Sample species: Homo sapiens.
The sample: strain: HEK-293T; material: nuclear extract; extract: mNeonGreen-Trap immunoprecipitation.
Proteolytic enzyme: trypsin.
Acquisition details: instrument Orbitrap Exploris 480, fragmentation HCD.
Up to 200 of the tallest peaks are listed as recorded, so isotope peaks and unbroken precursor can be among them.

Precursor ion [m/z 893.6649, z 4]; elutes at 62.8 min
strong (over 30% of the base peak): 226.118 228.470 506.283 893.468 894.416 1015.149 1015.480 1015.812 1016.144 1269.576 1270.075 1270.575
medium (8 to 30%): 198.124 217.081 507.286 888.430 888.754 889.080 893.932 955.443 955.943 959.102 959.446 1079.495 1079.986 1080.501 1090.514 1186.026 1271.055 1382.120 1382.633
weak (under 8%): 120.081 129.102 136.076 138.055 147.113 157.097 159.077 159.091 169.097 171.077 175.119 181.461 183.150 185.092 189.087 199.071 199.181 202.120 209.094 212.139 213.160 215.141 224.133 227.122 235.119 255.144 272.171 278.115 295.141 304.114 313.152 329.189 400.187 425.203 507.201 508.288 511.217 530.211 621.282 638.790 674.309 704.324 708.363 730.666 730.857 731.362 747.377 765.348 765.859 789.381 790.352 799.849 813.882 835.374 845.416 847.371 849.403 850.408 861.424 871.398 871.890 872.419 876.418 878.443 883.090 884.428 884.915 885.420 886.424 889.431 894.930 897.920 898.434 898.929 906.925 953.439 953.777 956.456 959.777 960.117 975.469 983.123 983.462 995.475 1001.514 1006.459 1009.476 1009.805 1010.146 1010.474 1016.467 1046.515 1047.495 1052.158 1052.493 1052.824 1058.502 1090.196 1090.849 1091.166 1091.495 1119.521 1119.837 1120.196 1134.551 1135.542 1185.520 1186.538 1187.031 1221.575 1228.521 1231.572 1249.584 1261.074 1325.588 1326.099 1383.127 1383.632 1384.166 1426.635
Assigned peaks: y1 +R (175.119) | y2 +P (272.171) | y4 +PH (506.283) | y7 +PMD (849.403) | y7^2+ (425.203) | y9 +VW (1134.551) | y10 +D (1249.584) | y21^3+ (888.430) | y23^3+ +PD (959.102) | y25^3+ +PA (1015.149) | y27^3+ +PQ (1090.196) | b2 +SE (217.081) | b3 +S (304.114) | y2-NH3 (255.144) | y10-H2O (1231.572) | b2-H2O (199.071) | b5-H2O (511.217) | a2 (189.087) | int(SPQ-H2O) (295.141) | int(SPQ) (313.152) | F immonium (120.081) | W immonium (159.091) | y4 iso1 (507.286) | y4 iso2 (508.288) | y7 iso1 (850.408) | y25^3+ iso1 (1015.480) | y25^3+ iso2 (1015.812) | y25^3+ iso3 (1016.144)
Peptide candidates:
#1 SESPQPAPDWGSQRPFHRFDDVWPMDPHPR, probability 90%
Formula: C160H223N47O46S; Calculated mass: 3570.6276 Da; Mass error: +0.8 ppm; Share of listed intensity explained: 34%; Backbone bonds with an ion: 11 of 29; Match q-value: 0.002; From protein: HCLS1-associated protein X-1 (HAX1, O00165); Location: 151-180; Species: Homo sapiens; Observed mass: 3570.630 Da; Order not shown by the fragments: S1-E2, P4-Q5, P6-A7, P8-D9, W10-D20, V22-W23, P24-D26, P27-H28